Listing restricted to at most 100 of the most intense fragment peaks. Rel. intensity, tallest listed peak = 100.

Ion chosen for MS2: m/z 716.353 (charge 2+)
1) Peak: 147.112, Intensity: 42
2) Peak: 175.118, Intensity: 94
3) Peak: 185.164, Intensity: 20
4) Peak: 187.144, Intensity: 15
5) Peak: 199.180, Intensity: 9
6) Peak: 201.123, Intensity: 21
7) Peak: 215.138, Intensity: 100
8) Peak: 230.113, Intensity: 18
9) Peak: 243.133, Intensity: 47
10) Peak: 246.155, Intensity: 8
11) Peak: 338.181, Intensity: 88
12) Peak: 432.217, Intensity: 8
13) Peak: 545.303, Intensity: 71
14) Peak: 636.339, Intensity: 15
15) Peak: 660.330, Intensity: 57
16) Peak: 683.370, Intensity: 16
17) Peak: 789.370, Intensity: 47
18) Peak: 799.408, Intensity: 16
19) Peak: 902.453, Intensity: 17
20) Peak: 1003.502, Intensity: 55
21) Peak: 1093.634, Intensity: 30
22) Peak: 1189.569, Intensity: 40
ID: LEN(deam)ATIEDLGQ(deam)AR
Probability: 50%
Lower-ranked matches: LEN(deam)ATLEDLGQ(deam)AR - 50%
Annotation, assuming the first: y1 175.118 | y2 246.155 | y4 432.217 | y5 545.303 | y6 660.330 | y7 789.370 | y8 902.453 | y9 1003.502 | y11 1189.569 | b2 243.133 | a2 215.138

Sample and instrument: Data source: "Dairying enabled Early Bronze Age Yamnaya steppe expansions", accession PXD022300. Experimental condition: organism: Homo sapiens; material: dental calculus (ancient). The digest was prepared with trypsin. Which instrument? Q Exactive HF.